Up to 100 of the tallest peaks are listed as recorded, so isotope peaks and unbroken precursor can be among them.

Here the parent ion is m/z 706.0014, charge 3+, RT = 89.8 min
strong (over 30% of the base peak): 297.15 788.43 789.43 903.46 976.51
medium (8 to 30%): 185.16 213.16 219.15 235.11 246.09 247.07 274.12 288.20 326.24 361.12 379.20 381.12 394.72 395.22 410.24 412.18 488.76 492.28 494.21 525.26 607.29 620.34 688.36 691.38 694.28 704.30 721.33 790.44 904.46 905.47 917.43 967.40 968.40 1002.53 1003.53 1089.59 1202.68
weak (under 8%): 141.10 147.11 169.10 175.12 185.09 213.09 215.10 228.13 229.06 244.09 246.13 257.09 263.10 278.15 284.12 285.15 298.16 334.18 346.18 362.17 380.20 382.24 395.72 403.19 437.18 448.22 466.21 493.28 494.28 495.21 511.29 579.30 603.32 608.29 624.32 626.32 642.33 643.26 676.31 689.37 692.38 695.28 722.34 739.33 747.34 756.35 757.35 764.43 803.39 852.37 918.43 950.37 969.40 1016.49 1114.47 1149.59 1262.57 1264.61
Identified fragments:
- y(1), 147.11
- y(2), 278.15
- y(3), 379.20
- y(4), 492.28
- y(5), 620.34
- y(6), 691.38
- y(7), 788.43
- y(7)++, 394.72
- y(8), 903.46
- y(9), 1002.53
- y(10), 1149.59
- y(11), 1264.61
- b(2), 274.12
- b(3), 437.18
- b(4), 494.21
- b(5), 607.29
- b(6), 721.33
- b(7), 852.37
- b(8), 967.40
- b(9), 1114.47
- y(3)-NH3, 362.17
- y(5)-NH3, 603.32
- y(14)-NH3++, 803.39
- b(6)-NH3, 704.30
- b(8)-NH3, 950.37
- a(2), 246.13
- a(4), 466.21
- a(5), 579.30
- internal-PA-CO, 141.10
- internal-PA, 169.10
- internal-DP-CO, 185.09
- internal-DP, 213.09
- internal-VD, 215.10
- internal-LN, 228.13
- internal-DF-CO, 235.11
- internal-NM, 246.09
- internal-MD, 247.07
- internal-DF, 263.10
- internal-DPA, 284.12
- internal-GLN, 285.15
- internal-PAQ, 297.15
- internal-YGL, 334.18
- internal-ITM, 346.18
- internal-NMD, 361.12
- internal-C[Carbamidomethyl]YG, 381.12
- internal-PAQI, 410.24
- internal-DPAQ, 412.18
- internal-YGLN, 448.22
- internal-PAQ isotope, 298.16
- y(3) isotope, 380.20
- y(7)++ isotope, 395.22
- y(7)++ 2nd isotope, 395.72
- b(4) isotope, 495.21
- b(5) isotope, 608.29
- y(6) isotope, 692.38
- y(7) isotope, 789.43
- y(7) 2nd isotope, 790.44
- y(8) isotope, 904.46
- y(8) 2nd isotope, 905.47
- b(8) isotope, 968.40
- b(8) 2nd isotope, 969.40
- y(9) isotope, 1003.53
Candidates:
  LC[Carbamidomethyl]YGLNMDFVDPAQITMK	almost certain
Modifications: carbamidomethylation on C2
Chemical formula: C93H146N22O28S3
Monoisotopic mass: 2114.9839 Da
Precursor mass error: -0.7 ppm
Explained intensity: 71%
Cleavages seen: 16 of 17
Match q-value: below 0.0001
Protein match: Ribonucleoside-diphosphate reductase large subunit (RRM1, P23921)
Location: 25-42
Measured neutral mass: 2114.982 Da
Residues whose order the peaks leave open: L1-C2

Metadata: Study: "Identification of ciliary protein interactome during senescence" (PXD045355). This one is from Homo sapiens. Conditions of this sample: strain: RPTEC/TERT1; material: renal proximal tubular epithelial cells; genotype: APEX2 only; extract: streptavidin enrichment of biotinylated proteins. Digestion enzyme: trypsin. MS used: Q Exactive.